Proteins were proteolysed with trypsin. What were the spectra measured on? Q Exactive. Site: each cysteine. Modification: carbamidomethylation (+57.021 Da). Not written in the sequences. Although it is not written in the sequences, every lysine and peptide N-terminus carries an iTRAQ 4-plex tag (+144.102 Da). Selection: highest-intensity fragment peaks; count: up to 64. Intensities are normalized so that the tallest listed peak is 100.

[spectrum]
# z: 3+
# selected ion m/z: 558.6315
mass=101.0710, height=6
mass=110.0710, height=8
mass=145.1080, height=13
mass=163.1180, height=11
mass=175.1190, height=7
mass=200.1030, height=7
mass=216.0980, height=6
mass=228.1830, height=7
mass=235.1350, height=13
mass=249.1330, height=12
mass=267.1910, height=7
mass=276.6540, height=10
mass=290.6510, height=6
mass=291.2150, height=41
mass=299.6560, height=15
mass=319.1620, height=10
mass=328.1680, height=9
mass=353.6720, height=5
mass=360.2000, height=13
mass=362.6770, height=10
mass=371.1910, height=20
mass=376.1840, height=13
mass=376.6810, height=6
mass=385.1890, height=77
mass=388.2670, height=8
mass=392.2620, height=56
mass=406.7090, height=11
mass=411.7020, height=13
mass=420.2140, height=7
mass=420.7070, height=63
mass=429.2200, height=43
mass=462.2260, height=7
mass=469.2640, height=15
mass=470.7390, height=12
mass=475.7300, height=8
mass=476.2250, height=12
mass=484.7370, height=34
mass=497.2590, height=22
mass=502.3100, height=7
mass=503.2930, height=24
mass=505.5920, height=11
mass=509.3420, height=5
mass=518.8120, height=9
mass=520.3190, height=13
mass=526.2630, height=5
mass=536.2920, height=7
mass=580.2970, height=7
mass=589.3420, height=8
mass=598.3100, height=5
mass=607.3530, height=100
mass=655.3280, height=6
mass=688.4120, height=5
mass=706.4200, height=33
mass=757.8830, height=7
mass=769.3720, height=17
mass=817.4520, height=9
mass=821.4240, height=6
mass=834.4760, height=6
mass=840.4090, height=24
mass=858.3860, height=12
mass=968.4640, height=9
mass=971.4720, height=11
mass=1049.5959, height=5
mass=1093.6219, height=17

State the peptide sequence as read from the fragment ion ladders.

Precursor at m/z 558.6315 and 3+, hence neutral mass 1672.873 Da.

y series | from C-terminus | start H2O + H+ (19.018):
y1 291.2150: +272.1972 = K(+144.10)
y2 392.2620: +101.0470 = T
y3 520.3190: +128.0570 = Q
y4 607.3530: +87.0340 = S
y5 706.4200: +99.0670 = V
y6 834.4760: +128.0560 = Q
From the end of the y ladder to the whole peptide (MH+): 839.40 = a stretch that the mass alone does not identify

b ions in order from the N-terminus, measured from a proton (1.007):
b2 360.2000: +359.1927 = maybe N + T, or Q + S, after taking off the terminal +144.10; order not shown
b3 497.2590: +137.0590 = H
b4 598.3100: +101.0510 = T
b5 655.3280: +57.0180 = G
b6 769.3720: +114.0440 = N
b7 840.4090: +71.0370 = A
b8 968.4640: +128.0550 = Q

The steps fix [359.1927]HTGNAQVSQTK, where a mass stands for residues that they leave open.

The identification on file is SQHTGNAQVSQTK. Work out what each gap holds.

359.1927 Da is [+144.1021]-SQ, whose residues add up to 359.193.
Total: 1672.874 Da calculated, 1672.873 Da from the precursor.

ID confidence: 99%
Peak labels: 101.0710 = imm. Q | 110.0710 = imm. H | 145.1080 = whole tag | 200.1030 = internal AQ | 216.0980 = internal SQ | 249.1330 = b3^2 | 290.6510 = b4-H2O^2 | 291.2150 = y1 | 299.6560 = b4^2 | 319.1620 = b5-H2O^2 | 328.1680 = b5^2 | 360.2000 = b2 | 376.1840 = b6-H2O^2 | 385.1890 = b6^2 | 392.2620 = y2 | 411.7020 = b7-H2O^2 | 420.7070 = b7^2 | 469.2640 = a3 | 475.7300 = b8-H2O^2 | 476.2250 = b8-NH3^2 | 484.7370 = b8^2 | 497.2590 = b3 | 502.3100 = y3-H2O | 503.2930 = y3-NH3 | 520.3190 = y3 | 580.2970 = b4-H2O | 589.3420 = y4-H2O | 598.3100 = b4 | 607.3530 = y4 | 655.3280 = b5 | 688.4120 = y5-H2O | 706.4200 = y5 | 769.3720 = b6 | 817.4520 = y6-NH3 | 834.4760 = y6 | 840.4090 = b7 | 968.4640 = b8